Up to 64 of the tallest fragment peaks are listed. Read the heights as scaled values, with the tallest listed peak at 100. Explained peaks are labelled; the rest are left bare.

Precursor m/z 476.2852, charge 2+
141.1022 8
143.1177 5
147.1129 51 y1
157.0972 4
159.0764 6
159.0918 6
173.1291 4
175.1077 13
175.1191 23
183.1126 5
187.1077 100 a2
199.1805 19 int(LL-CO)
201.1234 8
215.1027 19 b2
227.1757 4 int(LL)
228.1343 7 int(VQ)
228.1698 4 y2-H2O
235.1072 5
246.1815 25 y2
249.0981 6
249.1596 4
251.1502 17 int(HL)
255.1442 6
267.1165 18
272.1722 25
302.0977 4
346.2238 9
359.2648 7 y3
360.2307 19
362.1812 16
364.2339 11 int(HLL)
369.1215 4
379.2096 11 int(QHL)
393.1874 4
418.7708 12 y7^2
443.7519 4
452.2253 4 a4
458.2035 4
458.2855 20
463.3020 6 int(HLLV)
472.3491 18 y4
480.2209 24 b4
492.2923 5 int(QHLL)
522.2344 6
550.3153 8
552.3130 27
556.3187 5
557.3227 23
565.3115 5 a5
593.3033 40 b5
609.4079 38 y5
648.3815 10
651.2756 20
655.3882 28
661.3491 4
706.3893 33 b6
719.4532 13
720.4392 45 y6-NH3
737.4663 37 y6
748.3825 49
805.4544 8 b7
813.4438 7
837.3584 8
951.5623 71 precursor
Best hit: DVQHLLVK
ID confidence: 99%
Could also be: none in contention
Modified residues: none; Theoretical neutral mass: 950.5549 Da; Error: +1.0 ppm; Explained intensity: 59%; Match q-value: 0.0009; Protein match: Proprotein convertase subtilisin/kexin type 6 (Pcsk6, F6XJP7); Position in protein: 434-441; Measured neutral mass: 950.556 Da; Order taken from the database: none

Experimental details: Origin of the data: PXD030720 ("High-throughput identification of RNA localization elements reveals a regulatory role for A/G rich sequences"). Source organism: Mus musculus. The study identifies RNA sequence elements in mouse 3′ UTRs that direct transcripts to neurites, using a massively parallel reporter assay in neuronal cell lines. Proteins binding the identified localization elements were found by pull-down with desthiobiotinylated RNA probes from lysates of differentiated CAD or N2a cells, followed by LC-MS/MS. Proteins were proteolysed with trypsin. Instrument for these spectra: Q Exactive HF. Fragment m/z values are singly charged equivalents where a charge could be assigned, and as recorded otherwise.